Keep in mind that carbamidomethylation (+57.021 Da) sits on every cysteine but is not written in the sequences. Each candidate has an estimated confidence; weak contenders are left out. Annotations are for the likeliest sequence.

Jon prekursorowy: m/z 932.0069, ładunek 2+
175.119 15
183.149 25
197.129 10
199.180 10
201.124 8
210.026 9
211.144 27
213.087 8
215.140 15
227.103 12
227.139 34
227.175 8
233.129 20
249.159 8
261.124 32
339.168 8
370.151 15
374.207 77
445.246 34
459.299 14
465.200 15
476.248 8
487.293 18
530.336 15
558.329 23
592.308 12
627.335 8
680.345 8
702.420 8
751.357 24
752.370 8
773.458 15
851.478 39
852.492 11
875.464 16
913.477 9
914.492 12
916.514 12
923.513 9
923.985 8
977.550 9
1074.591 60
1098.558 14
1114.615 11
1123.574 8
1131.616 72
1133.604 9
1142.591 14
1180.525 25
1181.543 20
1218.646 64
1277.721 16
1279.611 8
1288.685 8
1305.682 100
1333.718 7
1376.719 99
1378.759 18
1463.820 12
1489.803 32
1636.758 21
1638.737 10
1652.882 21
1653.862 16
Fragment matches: y1 175.119, y4 476.248, y6 702.420, y7 773.458, y9 977.550, y10 1074.591, y11 1131.616, y12 1218.646, y13 1305.682, y14 1376.719, y15 1489.803, y16 1652.882, y17 2+ 875.464, b2 211.144, b3 374.207, b4 487.293, b5 558.329, y14-NH3 2+ 680.345, a2 183.149, a4 459.299, a5 530.336, internal-LL-CO 199.180, internal-LL 227.175, internal-PY-CO 233.129, internal-PY 261.124, internal-PYLA 445.246
Ranking: {"LPYLASSGPGFALLETAR": 0.99}
Modified residues: none | Calculated mass: 1861.9938 Da | Precursor mass error: +2.9 ppm | Share of listed intensity explained: 62% | Bond coverage: 13 of 17 | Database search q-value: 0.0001 | From protein: Uncharacterized protein LOC104234896 (LOC104234896, A0A1U7XK25) | Neutral mass: 1861.999 Da | Order taken from the database: G10-F11, E15-A17

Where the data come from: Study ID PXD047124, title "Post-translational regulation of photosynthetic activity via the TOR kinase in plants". Organism: Nicotiana benthamiana. Sample details: material: leaf; treatment: biotin labelling; extract: streptavidin enrichment of biotinylated proteins. Proteins were proteolysed with trypsin. Run on Q Exactive, fragmented with HCD.